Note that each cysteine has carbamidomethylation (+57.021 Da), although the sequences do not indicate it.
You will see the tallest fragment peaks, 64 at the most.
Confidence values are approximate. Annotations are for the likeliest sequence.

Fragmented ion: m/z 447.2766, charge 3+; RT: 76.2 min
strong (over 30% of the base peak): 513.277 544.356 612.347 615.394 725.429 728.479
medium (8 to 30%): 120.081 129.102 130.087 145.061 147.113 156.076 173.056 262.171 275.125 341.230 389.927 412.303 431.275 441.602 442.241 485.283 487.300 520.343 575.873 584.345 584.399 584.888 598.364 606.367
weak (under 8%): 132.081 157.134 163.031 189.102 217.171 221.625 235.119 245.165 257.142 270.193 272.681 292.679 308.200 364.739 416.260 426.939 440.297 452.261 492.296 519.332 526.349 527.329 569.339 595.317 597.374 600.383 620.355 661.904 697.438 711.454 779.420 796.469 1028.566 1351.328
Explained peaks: 147.113: y1, 431.275: y3, 544.356: y4, 272.681: y4++, 615.394: y5, 308.200: y5++, 728.479: y6, 364.739: y6++, 389.927: y10+++, 173.056: b1, 442.241: b3, 221.625: b3++, 513.277: b4, 257.142: b4++, 612.347: b5, 725.429: b6, 796.469: b7, 129.102: y1-H2O, 130.087: y1-NH3, 526.349: y4-H2O, 527.329: y4-NH3, 598.364: y5-NH3, 711.454: y6-NH3, 519.332: y9-NH3++, 575.873: y10-NH3++, 595.317: b5-NH3, 145.061: a1, 485.283: a4, 697.438: a6, 441.602: parent-NH3+++, 270.193: internal LR, 341.230: internal LRA, 440.297: internal LRAV
Peptide candidates: {"[Carbamyl]-ELRAVLALRQK": "90%"}
PTMs: carbamylation on the N-terminus
Calculated mass: 1338.8096 Da
Mass error: -1.2 ppm
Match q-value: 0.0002
Protein: Spectrin beta chain, non-erythrocytic 1 isoform X1 (LOC113507246, A0A7E5WZP3)
Order taken from the database: L2-R3, R9-Q10

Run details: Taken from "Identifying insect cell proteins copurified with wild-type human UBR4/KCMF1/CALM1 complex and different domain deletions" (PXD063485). The sample material stems from Trichoplusia ni. Recorded for this sample: strain: High Five cells; material: purified recombinant human UBR4/KCMF1/CALM1 complex with copurified insect proteins; extract: HisTrap affinity and size-exclusion purification. enzyme=trypsin. Fragment spectra were generated by HCD and measured on Orbitrap Exploris 480.